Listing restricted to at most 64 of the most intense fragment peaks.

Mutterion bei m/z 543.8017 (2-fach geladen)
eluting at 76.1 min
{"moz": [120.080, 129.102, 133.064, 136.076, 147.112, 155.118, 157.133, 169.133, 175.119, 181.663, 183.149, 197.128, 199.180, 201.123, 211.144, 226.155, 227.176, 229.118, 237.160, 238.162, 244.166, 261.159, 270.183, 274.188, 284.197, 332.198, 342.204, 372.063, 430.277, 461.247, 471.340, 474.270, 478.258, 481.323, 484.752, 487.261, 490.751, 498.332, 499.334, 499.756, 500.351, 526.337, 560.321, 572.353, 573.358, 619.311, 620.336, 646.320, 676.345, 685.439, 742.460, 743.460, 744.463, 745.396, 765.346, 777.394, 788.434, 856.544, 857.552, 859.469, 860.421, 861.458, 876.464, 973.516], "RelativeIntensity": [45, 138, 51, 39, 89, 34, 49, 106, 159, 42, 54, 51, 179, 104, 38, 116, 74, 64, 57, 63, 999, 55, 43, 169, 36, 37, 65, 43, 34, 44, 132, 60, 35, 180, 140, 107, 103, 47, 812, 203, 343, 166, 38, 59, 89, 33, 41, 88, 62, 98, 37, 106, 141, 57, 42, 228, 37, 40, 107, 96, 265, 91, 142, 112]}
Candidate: LPVTTWDVR, 0.90
Theoretical neutral mass: 1085.5869 Da
Error: +1.7 ppm
Explained intensity: 15%
Backbone bonds with an ion: 6 of 8
Source protein: Putative inactive phenolphthiocerol synthesis polyketide synthase type I Pks1 (pks1, P96285)
Residues: 1187-1195
Organism: Mycobacterium tuberculosis
Precursor neutral mass: 1085.589 Da
Order taken from the database: T5-D7
Annotation: 175.119 y1; 274.188 y2; 676.345 y5; 777.394 y6; 876.464 y7; 973.516 y8; 487.261 y8++; 211.144 b2; 478.258 y8-H2O++; 183.149 a2
Probably co-isolated: EVIGIAAGVVR/2 at m/z 542.33, with 229.118 b2; 342.204 b3; 430.277 y4; 572.353 y6; 685.439 y7; 742.460 y8

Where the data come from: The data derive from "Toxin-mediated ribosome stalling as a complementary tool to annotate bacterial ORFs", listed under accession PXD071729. The sample originates from Mycobacterium tuberculosis H37Rv. Digestion protease: trypsin. Instrument = Orbitrap Eclipse.